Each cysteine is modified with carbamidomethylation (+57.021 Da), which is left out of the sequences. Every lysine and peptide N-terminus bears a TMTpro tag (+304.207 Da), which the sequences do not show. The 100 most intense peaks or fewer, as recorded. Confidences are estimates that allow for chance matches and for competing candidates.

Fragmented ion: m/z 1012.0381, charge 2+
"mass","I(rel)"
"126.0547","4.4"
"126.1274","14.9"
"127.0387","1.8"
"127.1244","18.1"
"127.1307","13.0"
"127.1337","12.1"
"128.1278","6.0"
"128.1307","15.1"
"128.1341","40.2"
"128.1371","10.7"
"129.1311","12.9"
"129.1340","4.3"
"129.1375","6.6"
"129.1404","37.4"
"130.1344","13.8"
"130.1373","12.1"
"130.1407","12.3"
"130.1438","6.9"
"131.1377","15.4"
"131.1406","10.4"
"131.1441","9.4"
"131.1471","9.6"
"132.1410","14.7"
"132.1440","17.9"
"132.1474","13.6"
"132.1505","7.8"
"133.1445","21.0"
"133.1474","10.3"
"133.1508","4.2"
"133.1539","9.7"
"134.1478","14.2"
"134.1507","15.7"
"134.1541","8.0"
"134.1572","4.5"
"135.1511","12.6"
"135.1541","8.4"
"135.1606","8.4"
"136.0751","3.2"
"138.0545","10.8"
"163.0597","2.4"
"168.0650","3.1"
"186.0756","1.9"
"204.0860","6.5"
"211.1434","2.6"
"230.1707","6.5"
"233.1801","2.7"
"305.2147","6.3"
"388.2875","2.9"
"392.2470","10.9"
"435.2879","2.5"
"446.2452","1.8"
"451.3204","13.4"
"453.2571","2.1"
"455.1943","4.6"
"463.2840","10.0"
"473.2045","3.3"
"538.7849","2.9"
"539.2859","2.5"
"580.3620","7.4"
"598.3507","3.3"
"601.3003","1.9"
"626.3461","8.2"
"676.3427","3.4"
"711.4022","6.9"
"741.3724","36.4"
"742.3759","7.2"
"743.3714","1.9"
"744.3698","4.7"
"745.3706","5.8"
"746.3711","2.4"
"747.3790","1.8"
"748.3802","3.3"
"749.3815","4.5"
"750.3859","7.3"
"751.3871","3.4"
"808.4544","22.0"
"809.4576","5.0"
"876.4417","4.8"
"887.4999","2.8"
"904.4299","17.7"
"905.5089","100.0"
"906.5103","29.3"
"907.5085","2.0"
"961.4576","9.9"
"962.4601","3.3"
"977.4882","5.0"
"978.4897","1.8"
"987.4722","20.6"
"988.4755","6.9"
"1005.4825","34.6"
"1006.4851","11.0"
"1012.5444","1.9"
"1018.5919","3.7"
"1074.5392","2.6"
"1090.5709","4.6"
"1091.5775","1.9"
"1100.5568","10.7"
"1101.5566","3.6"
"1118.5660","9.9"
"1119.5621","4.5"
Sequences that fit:
#1 SAYDYTIPPMEK (very high, 99%)
Mods: only the fixed ones
Elemental formula: C80[13C]14H145N15[15N]4O27S
Precursor mass error: -0.6 ppm
Matched intensity: 89%
Bonds covered: 11 of 11
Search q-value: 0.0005
From protein: Deoxyuridine 5'-triphosphate nucleotidohydrolase, mitochondrial (DUT, P33316)
Taxon: Homo sapiens
Measured neutral mass: 2022.062 Da
Assigned peaks: 451.32: y1, 580.36: y2, 711.40: y3, 808.45: y4, 905.51: y5, 1018.59: y6, 392.25: b1, 463.28: b2, 626.35: b3, 741.37: b4, 904.43: b5, 1005.48: b6, 1118.57: b7, 887.50: y5-H2O, 987.47: b6-H2O, 1100.56: b7-H2O, 435.29: a2, 598.35: a3, 876.44: a5, 977.49: a6, 1090.57: a7, 211.14: int(IP), 455.19: int(PPME), 136.08: immonium Y, 305.21: tag ion, 126.13: tag reporter, 127.12: tag reporter, 127.13: tag reporter, 127.13: tag reporter, 128.13: tag reporter, 128.13: tag reporter, 128.13: tag reporter, 128.14: tag reporter, 129.13: tag reporter, 129.13: tag reporter, 129.14: tag reporter, 129.14: tag reporter, 130.13: tag reporter, 130.14: tag reporter, 130.14: tag reporter, 130.14: tag reporter, 131.14: tag reporter, 131.14: tag reporter, 131.14: tag reporter, 131.15: tag reporter, 132.14: tag reporter, 132.14: tag reporter, 132.15: tag reporter, 132.15: tag reporter, 133.14: tag reporter, 133.15: tag reporter, 133.15: tag reporter, 133.15: tag reporter, 134.15: tag reporter, 134.15: tag reporter, 134.15: tag reporter, 134.16: tag reporter, 135.15: tag reporter, 135.15: tag reporter, 135.16: tag reporter, 742.38: b4 iso1, 809.46: y4 iso1, 906.51: y5 iso1, 907.51: y5 iso2, 978.49: a6 iso1, 988.48: b6-H2O iso1, 1006.49: b6 iso1, 1091.58: a7 iso1, 1101.56: b7-H2O iso1, 1119.56: b7 iso1

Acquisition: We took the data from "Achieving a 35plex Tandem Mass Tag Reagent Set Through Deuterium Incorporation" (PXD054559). organism=Homo sapiens. The sample: material: cells. The digesting enzyme was trypsin. Precursors were fragmented using HCD.